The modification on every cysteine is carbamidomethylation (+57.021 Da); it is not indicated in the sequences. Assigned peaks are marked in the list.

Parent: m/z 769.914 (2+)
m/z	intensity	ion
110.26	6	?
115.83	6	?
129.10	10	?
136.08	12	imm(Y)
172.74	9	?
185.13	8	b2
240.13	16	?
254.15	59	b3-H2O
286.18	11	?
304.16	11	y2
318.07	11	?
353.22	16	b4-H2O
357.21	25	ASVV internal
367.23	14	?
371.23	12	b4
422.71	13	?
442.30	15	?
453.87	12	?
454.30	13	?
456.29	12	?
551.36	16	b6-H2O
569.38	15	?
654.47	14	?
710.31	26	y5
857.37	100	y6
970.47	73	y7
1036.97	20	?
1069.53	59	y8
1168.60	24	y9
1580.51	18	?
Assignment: IASVVVLFNYEER [confident, 99%]
PTMs: none; Elemental formula: C71H111N17O21; Theoretical neutral mass: 1537.8140 Da; Bond coverage: 7 of 12

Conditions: The sample comes from Homo sapiens. Fragment ions were generated by HCD.